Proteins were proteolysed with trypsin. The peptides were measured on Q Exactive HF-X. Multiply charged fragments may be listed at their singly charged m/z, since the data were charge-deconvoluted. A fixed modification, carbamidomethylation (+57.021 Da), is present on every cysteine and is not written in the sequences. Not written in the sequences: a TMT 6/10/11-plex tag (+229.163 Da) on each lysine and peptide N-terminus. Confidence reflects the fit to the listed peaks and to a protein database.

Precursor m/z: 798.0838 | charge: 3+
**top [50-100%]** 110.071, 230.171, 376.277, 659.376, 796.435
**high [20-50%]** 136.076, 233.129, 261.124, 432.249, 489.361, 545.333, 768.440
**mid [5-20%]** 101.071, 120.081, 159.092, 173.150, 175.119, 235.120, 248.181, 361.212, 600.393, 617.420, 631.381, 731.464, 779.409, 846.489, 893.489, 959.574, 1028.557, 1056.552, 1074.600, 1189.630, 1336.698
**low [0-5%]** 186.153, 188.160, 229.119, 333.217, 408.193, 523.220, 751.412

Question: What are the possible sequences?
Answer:
1. MALNHPYFN[Deamidated]DLDNQIK - near certain

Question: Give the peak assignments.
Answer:
mz,ion
376.277,y1
489.361,y2
617.420,y3
731.464,y4
846.489,y5
959.574,y6
1074.600,y7
1189.630,y8
1336.698,y9
361.212,b1
432.249,b2
545.333,b3
659.376,b4
796.435,b5
893.489,b6
1056.552,b7
600.393,y3-NH3
779.409,b5-NH3
333.217,a1
631.381,a4
768.440,a5
1028.557,a7
229.119,int. DL
233.129,int. PY-CO
235.120,int. HP
261.124,int. PY
408.193,int. PYF
523.220,int. PYFN[Deamidated]
101.071,immonium Q
110.071,immonium H
120.081,immonium F
136.076,immonium Y
230.171,tag ion

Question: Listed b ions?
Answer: b1, b2, b3, b4, b5, b6 and b7.